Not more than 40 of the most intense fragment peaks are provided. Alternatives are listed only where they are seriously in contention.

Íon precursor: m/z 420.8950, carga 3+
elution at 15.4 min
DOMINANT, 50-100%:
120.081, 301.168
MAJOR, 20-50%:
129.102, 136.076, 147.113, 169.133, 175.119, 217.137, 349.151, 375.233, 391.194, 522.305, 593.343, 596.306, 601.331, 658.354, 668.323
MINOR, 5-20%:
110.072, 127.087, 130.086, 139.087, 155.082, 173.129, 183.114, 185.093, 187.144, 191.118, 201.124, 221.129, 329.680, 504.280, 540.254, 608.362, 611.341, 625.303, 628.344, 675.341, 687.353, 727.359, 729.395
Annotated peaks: 120.08 -> Imm-F | 522.31 -> y4 | 375.23 -> y3 | 175.12 -> y1 | 593.34 -> y5
Proposed peptide: KNPEAGAAFLSR 90%
Formula: C55H89N17O17 | Backbone bonds with an ion: 4 of 11 | Residues whose order the peaks leave open: K1-A7, L10-S11

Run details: Taxon: Scophthalmus maximus. Conditions of this sample: material: liver lipid droplets; time: 48 hours post-injection; treatment: PBS injection (control). Digested with trypsin. Peptides were fragmented with HCD and the spectra were recorded on Q Exactive HF.